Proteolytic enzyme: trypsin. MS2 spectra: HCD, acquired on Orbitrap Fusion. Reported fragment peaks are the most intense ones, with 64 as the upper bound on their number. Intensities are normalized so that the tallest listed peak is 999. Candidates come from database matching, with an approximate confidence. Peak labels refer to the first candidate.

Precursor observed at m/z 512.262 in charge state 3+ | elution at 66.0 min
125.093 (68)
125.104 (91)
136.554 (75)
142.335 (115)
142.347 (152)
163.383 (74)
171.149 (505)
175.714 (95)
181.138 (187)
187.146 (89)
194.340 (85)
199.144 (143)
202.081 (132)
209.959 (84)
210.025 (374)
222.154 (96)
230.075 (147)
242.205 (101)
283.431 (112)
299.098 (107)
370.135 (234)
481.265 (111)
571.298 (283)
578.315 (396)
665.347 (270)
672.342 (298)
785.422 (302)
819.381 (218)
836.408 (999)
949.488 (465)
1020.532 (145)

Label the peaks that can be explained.
181.138 -> y_1 +R[Label:13C(6)] | 481.265 -> y_3 +YH | 578.315 -> y_4 +P | 665.347 -> y_5 +S | 836.408 -> y_7 +GN | 949.488 -> y_8 +L | 1020.532 -> y_9 +A | 199.144 -> b_2 +VV | 819.381 -> y_7-NH3 | 171.149 -> a_2 | 202.081 -> int. NS | 230.075 -> int. DN

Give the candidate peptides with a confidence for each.
1) VVDNSALGNSPYHR[Label:13C(6)], probability 99%

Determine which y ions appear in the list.
y1, y3, y4, y5, y7, y8 and y9.

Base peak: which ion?
mz=836.408; ion=y_7; description=the last 7 residues (GNSPYHR), charge 1+

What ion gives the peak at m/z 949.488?
The identity of the m/z 949.488 peak is y_8: the last 8 residues (LGNSPYHR), charge 1+.

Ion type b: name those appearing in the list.
b2.